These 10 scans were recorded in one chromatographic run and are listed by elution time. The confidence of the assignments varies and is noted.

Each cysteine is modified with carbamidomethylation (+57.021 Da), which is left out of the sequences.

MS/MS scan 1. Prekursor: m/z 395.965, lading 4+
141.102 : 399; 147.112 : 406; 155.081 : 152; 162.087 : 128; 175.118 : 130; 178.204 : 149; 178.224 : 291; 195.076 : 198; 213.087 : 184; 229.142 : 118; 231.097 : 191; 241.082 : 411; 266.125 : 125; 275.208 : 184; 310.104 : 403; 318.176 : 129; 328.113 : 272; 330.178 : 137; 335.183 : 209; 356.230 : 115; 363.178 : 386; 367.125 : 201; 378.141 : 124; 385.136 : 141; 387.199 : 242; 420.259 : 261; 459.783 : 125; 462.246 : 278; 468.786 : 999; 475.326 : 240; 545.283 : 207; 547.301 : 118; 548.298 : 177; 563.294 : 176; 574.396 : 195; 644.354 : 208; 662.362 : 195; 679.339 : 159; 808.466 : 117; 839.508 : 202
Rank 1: EESGK(+114.04)PGAHVTVKK
Estimated probability: 99%
Lower-ranked matches: none close
Intensity explained: 56%; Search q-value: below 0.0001
What each peak is:
- y1, 147.112
- int(PG), 155.081
- a2, 231.097
- b2-H2O, 241.082
- int(GAH), 266.125
- y2, 275.208
- b3-H2O, 328.113
- y6++, 356.230
- int(PGAH), 363.178
- b4-H2O, 385.136
- int(SGK(+114.04)), 387.199
- y8++, 420.259
- y9-H2O++, 459.783
- int(PGAHV), 462.246
- y9++, 468.786
- y4, 475.326
- int(PGAHVT), 563.294
- y5, 574.396
- y8, 839.508

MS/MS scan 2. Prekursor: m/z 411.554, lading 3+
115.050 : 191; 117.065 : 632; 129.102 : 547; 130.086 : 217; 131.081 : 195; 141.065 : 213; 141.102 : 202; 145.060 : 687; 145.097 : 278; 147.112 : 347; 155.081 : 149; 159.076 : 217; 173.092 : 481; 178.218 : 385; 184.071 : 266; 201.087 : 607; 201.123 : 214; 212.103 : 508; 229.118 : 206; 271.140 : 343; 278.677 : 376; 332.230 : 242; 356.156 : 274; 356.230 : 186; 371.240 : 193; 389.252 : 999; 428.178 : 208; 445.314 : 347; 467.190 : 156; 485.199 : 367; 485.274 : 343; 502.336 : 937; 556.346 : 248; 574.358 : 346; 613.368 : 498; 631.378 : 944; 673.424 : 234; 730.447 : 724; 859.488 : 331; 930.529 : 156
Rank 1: GSGTAEVELK(+114.04)K
Estimated probability: 99%
Lower-ranked matches: none close
Intensity explained: 75%; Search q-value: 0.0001
What each peak is:
- a2, 117.065
- y1-H2O, 129.102
- y1-NH3, 130.086
- int(GT-CO), 131.081
- int(GT-H2O), 141.065
- b2, 145.060
- int(TA-CO), 145.097
- y1, 147.112
- int(TA-H2O), 155.081
- int(GT), 159.076
- int(TA), 173.092
- b3-H2O, 184.071
- int(AE), 201.087
- int(EV-CO), 201.123
- int(EV), 229.118
- b5-H2O, 356.156
- int(LK(+114.04)), 356.230
- y2-H2O, 371.240
- y2, 389.252
- b6-H2O, 485.199
- int(ELK(+114.04)), 485.274
- y3, 502.336
- y4-H2O, 613.368
- y4, 631.378
- y5, 730.447
- y6, 859.488
- y7, 930.529

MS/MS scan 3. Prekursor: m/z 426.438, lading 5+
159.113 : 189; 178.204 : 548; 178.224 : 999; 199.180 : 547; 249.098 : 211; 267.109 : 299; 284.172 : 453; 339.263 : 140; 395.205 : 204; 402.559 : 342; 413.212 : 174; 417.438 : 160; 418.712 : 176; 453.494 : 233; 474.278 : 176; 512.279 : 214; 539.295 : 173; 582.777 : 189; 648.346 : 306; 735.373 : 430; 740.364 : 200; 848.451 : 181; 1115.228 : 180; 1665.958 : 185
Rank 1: LIK(+114.04)VHLDKAQQNNVEHK
Estimated probability: 55%
Lower-ranked matches: LIKVHLDK(+114.04)AQQNNVEHK, 30%
What each peak is (best match):
- a2, 199.180
- y2, 284.172
- y3-H2O, 395.205
- y3, 413.212
- y4, 512.279
- y6, 740.364

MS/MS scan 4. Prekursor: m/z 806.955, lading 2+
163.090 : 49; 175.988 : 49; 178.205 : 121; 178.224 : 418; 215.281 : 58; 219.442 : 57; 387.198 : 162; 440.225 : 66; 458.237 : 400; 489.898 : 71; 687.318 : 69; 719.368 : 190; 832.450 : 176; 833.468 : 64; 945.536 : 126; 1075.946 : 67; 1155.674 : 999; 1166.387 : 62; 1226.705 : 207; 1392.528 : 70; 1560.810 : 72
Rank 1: SGK(+114.04)APILIATDVASR
Estimated probability: 90%
Lower-ranked matches: none close
Intensity explained: 65%; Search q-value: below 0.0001
What each peak is:
- b3, 387.198
- b4-H2O, 440.225
- b4, 458.237
- y7, 719.368
- y8, 832.450
- y9, 945.536
- y11, 1155.674
- y12, 1226.705

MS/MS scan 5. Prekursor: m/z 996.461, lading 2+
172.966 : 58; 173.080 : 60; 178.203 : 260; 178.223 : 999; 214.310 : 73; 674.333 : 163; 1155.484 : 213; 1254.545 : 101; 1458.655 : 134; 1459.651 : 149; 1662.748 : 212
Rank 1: SK(+114.04)GFGFVCFSSPEEATK
Estimated probability: 90%
Lower-ranked matches: none close
Intensity explained: 40%; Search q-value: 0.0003
What each peak is:
- y6, 674.333
- y10, 1155.484
- y11, 1254.545
- y13, 1458.655
- y13 isotope, 1459.651
- y15, 1662.748

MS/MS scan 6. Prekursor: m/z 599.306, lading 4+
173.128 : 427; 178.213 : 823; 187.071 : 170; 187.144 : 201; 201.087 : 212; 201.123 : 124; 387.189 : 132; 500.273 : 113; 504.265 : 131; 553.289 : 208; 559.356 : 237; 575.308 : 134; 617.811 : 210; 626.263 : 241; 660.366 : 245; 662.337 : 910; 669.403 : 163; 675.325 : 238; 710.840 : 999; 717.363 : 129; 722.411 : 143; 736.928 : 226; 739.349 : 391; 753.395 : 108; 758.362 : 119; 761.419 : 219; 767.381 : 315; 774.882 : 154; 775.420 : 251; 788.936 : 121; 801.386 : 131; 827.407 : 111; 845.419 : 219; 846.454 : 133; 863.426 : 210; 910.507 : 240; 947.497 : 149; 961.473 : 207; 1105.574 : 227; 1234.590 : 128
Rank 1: K(+114.04)KAVQFGTGELCDAISAVEEK
Estimated probability: 60%
Lower-ranked matches: KK(+114.04)AVQFGTGELCDAISAVEEK, 30%
What each peak is (best match):
- y3-H2O, 387.189
- y4, 504.265
- y5, 575.308
- y11++, 617.811
- y6, 662.337
- b5, 669.403
- y13++, 710.840
- b12++, 717.363
- b13++, 774.882
- y7, 775.420
- b14-H2O++, 801.386
- y8, 846.454
- y9, 961.473
- y11, 1234.590

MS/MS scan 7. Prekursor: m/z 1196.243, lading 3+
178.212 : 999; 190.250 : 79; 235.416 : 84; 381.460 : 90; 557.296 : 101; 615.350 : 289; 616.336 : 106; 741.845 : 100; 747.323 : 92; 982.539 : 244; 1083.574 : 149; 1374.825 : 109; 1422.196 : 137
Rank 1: SVGDGETVEFDVVEGEK(+114.04)GAEAANVTGPGGVPVQGSK
Estimated probability: 60%
Lower-ranked matches: none close
What each peak is:
- y6, 615.350
- y11, 982.539
- y12, 1083.574

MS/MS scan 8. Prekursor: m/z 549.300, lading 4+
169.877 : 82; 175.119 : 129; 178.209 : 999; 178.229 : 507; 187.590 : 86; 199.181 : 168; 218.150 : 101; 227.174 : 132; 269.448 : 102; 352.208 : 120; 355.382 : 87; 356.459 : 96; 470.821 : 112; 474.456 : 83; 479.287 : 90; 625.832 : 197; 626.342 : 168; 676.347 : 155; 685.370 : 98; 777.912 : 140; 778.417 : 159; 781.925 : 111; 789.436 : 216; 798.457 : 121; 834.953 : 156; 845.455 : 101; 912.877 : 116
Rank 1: LK(+114.04)DLFNVDAFKLESLEAK
Estimated probability: 85%
Lower-ranked matches: LKDLFNVDAFK(+114.04)LESLEAK, 5%
Intensity explained: 17%; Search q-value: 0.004
What each peak is (best match):
- y2, 218.150
- y11++, 625.832
- y6, 676.347
- y7, 789.436
- b6, 845.455

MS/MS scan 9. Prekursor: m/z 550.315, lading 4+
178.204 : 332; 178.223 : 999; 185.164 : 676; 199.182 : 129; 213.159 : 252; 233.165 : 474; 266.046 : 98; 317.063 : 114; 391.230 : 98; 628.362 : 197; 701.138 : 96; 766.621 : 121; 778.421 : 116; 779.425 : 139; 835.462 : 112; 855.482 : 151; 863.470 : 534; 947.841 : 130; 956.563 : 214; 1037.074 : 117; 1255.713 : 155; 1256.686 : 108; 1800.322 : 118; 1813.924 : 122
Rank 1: LVFLGLDNAGK(+114.04)TTLLHMLK
Estimated probability: 90%
Lower-ranked matches: none close
Intensity explained: 43%; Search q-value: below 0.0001
What each peak is:
- a2, 185.164
- b2, 213.159
- y3, 391.230
- y10++, 628.362
- y13++, 778.421
- b14++, 779.425
- y15++, 863.470
- y8, 956.563
- y10, 1255.713

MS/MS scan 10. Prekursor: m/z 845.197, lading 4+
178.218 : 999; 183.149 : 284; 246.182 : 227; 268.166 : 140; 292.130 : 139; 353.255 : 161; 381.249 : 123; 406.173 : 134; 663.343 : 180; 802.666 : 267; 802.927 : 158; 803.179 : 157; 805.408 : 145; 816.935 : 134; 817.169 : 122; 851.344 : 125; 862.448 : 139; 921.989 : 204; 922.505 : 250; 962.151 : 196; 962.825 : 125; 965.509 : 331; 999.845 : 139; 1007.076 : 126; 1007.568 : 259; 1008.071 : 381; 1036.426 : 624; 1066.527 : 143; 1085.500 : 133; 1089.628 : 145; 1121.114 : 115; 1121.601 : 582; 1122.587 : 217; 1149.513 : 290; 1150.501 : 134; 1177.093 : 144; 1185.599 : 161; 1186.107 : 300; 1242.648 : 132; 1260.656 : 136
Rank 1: IGPILDTNALQGEVKPVLQK(+114.04)LGQDEDMDVK
Estimated probability: 80%
Lower-ranked matches: IGPILDTNALQGEVK(+114.04)PVLQKLGQDEDMDVK, 10%
What each peak is (best match):
- y2, 246.182
- b3, 268.166
- a4, 353.255
- b4, 381.249
- y28++++, 802.666
- y7, 851.344
- y25+++, 962.151
- y26+++, 999.845
- y9, 1036.426
- y10, 1149.513
- y20-NH3++, 1177.093
- y20++, 1185.599
- y20++ isotope, 1186.107

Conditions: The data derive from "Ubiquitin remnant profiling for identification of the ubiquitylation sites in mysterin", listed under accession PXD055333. Source organism: Homo sapiens. The sample: strain: HEK293T; material: cells; genotype: mysterin RING finger mutant (H4014N) overexpression; extract: K-ε-GG ubiquitin remnant peptide enrichment. Digestion enzyme: trypsin. Peptides were fragmented with HCD and the spectra were recorded on Orbitrap Fusion Lumos.